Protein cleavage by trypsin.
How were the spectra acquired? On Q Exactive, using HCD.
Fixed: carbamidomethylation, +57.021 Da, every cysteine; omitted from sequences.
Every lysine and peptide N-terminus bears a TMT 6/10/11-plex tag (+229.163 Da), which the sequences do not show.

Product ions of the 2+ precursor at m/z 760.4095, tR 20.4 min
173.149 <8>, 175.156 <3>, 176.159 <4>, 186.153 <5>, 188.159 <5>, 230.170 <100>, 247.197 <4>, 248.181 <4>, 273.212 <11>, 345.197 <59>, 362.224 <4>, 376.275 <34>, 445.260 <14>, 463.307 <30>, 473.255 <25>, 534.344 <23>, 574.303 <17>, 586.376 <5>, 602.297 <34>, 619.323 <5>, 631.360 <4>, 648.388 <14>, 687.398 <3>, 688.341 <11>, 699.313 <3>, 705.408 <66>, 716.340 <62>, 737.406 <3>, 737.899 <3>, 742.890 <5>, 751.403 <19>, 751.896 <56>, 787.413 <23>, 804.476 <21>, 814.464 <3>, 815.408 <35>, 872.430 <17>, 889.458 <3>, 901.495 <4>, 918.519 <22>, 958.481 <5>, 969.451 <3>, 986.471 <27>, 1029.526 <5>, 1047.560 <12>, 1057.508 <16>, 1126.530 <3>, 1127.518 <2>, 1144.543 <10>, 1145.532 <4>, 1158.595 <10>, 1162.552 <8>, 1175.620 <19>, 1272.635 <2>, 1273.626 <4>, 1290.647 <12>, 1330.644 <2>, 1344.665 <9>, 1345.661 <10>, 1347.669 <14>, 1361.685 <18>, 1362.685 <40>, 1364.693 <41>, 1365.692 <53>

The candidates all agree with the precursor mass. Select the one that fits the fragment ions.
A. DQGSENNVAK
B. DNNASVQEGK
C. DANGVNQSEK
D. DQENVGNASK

Choice D, DQENVGNASK. Matched b and y fragment ions: 6 for A, 5 for B, 4 for C and 18 for D.

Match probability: 0.99
Marked peaks: 230.17 = cleaved tag | 345.20 = b_1 | 376.28 = y_1 | 445.26 = a_2 | 463.31 = y_2 | 473.26 = b_2 | 534.34 = y_3 | 574.30 = a_3 | 602.30 = b_3 | 631.36 = y_4-NH3 | 648.39 = y_4 | 687.40 = y_5-H2O | 688.34 = a_4 | 699.31 = b_4-NH3 | 705.41 = y_5 | 716.34 = b_4 | 751.40 = precursor-H2O(2+) | 751.90 = precursor-NH3(2+) | 787.41 = a_5 | 804.48 = y_6 | 815.41 = b_5 | 872.43 = b_6 | 901.50 = y_7-NH3 | 918.52 = y_7 | 958.48 = a_7 | 969.45 = b_7-NH3 | 986.47 = b_7 | 1047.56 = y_8 | 1057.51 = b_8 | 1126.53 = b_9-H2O | 1127.52 = b_9-NH3 | 1144.54 = b_9 | 1158.60 = y_9-NH3 | 1175.62 = y_9